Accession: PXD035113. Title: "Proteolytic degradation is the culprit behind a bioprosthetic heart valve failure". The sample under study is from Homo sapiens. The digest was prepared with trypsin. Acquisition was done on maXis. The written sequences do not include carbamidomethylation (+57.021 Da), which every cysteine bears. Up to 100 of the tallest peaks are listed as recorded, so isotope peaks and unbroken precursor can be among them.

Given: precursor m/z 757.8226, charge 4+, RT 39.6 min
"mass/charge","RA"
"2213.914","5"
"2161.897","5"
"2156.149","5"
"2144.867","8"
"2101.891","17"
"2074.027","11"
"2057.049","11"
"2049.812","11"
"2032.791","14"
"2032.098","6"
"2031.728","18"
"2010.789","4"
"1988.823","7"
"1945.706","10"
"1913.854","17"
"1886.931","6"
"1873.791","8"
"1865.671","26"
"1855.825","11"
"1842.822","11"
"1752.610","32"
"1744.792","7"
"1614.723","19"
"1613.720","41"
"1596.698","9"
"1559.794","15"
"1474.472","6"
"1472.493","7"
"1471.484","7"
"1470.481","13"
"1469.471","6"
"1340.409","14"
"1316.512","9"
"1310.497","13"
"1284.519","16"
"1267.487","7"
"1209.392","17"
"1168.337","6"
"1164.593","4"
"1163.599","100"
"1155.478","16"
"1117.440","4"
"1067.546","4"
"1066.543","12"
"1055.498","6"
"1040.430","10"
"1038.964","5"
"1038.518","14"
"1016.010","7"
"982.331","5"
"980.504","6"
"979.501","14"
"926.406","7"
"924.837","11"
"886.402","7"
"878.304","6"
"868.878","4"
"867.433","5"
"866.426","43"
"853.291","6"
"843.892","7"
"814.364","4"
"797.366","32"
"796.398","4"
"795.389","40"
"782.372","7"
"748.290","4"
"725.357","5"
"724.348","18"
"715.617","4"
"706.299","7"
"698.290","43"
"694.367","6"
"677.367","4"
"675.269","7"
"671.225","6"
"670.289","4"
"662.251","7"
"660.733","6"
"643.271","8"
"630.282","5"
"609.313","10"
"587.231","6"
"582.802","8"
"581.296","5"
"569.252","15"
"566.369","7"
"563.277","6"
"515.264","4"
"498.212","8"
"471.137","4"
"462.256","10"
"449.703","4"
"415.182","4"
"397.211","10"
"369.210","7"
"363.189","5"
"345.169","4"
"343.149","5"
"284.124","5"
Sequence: YYWEVHM(+15.99)GDSWNWAFGVCNNYWK
Assignment confidence: tentative
Annotated peaks:
- 724.35: y5
- 725.36: y5 iso1
- 1284.52: b10
- 1744.79: y13
- 1988.82: b15
- 2144.87: b17